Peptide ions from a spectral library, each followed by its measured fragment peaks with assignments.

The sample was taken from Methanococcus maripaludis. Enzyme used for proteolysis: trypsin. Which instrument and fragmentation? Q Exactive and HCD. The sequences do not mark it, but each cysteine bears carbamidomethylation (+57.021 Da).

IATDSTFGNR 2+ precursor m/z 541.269
```
75.702 18
84.045 14
86.097 1000 (immonium L/I)
99.709 19
101.072 12
107.602 11
112.088 15 (immonium R-NH3)
120.081 27 (immonium F)
127.087 20
129.066 14
129.103 16
145.097 32 (int AT-CO)
155.082 14 (int AT-H2O)
157.134 468 (a2)
158.093 13 (y1-NH3)
171.077 31 (int ST-H2O)
173.092 44 (int AT)
175.119 87 (y1)
185.129 412 (b2)
189.087 44 (int ST)
199.072 18 (int TD-H2O)
216.386 32
217.082 79 (int TD)
241.155 13
270.109 26 (int ATD-H2O)
272.135 14 (y2-NH3)
286.104 23 (int TDS-H2O)
286.177 35 (b3)
288.119 15 (int ATD)
289.162 17 (y2)
304.115 27 (int TDS)
329.157 12 (y3-NH3)
346.184 118 (y3)
369.141 20
383.193 12 (b4-H2O)
387.151 20
397.136 11
431.197 22
440.204 34 (y8-H2O++)
459.200 12
466.716 14
475.721 121 (y9-H2O++)
493.253 184 (y4)
493.294 11
510.744 15
520.306 13
532.263 19 (prec-H2O++)
594.300 151 (y5)
645.310 19
663.320 28 (y6-H2O)
664.307 21 (y6-NH3)
681.332 461 (y6)
761.397 14
778.349 15 (y7-H2O)
779.335 14 (y7-NH3)
796.359 228 (y7)
853.379 30
879.400 35 (y8-H2O)
880.386 17 (y8-NH3)
897.407 520 (y8)
907.390 42
950.434 68 (y9-H2O)
968.445 259 (y9)
968.559 11
```
Estimated probability: 99%